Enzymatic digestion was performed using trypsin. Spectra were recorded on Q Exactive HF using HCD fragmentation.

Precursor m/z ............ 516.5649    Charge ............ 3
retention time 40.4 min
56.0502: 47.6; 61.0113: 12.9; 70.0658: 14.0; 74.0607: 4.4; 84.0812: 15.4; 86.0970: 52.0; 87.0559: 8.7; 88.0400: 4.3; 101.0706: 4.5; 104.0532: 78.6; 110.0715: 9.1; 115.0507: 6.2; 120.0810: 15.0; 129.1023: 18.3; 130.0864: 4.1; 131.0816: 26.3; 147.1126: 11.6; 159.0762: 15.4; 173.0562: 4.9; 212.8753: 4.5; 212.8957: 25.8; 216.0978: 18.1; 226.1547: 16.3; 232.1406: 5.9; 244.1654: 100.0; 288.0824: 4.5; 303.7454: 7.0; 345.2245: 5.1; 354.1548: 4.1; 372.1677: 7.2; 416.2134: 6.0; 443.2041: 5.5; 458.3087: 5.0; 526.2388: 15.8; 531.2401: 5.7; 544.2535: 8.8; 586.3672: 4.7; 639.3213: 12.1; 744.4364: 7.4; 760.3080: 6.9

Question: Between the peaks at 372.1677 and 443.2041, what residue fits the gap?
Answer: The peaks are 71.0364 apart, matching alanine (A) with residue mass 71.0371.

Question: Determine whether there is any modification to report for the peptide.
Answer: Reportable modification: yes; deamidation on N11.

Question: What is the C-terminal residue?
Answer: It is lysine (K).

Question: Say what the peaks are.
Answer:
  147.1126 y1+ +K
  74.0607 y1++
  244.1654 y2+ +P
  416.2134 y4+ +GD
  531.2401 y5+ +N[Deamidated]
  760.3080 y8+ +GGD
  372.1677 b3+ +FSH
  443.2041 b4+ +A
  544.2535 b5+ +T
  129.1023 y1-H2O+
  130.0864 y1-NH3+
  226.1547 y2-H2O+
  354.1548 b3-H2O+
  526.2388 b5-H2O+
  639.3213 b6-H2O+
  87.0559 internal-GG-CO
  115.0507 internal-GG
  173.0562 internal-GD
  288.0824 internal-GDN[Deamidated]
  70.0658 imm P
  84.0812 imm K-NH3
  86.0970 imm L/I
  88.0400 imm D
  104.0532 imm M
  110.0715 imm H
  120.0810 imm F

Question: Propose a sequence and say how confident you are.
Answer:
#1 FSHATIMGGDN[Deamidated]GDPK, 0.98

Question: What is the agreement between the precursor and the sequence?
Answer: m/z calculated: 516.5647. Resulting error: +0.4 ppm.

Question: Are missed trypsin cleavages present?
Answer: No.

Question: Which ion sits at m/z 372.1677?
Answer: That peak, m/z 372.1677, is b3+: the first 3 residues (FSH), charge 1+.